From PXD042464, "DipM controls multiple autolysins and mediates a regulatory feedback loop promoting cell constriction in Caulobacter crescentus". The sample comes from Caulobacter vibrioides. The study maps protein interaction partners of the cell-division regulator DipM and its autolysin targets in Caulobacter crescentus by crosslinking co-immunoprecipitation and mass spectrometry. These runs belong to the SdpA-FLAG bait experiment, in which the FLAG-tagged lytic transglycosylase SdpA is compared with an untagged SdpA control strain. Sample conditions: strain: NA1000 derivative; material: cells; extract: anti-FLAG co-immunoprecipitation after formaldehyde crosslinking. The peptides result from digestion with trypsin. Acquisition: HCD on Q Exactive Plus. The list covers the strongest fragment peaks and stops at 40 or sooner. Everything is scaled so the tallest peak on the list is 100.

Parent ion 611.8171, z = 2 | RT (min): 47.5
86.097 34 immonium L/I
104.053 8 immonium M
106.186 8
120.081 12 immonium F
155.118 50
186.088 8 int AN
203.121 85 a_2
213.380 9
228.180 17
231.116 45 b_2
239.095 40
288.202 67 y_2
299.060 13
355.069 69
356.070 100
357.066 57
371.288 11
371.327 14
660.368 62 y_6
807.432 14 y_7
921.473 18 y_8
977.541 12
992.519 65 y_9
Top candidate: VMANFGLSDLR (prob. 99%)
Chemical formula: C53H87N15O16S
Monoisotopic mass: 1221.6176 Da
Error: +1.7 ppm
Explained intensity: 51%
Protein: LasT-family rRNA methylase (CCNA_02605, A0A0H3CB27)
Position in protein: 30-40
Protein's organism: Caulobacter vibrioides
Residues the ladder does not order: V1-M2, G6-D9, L10-R11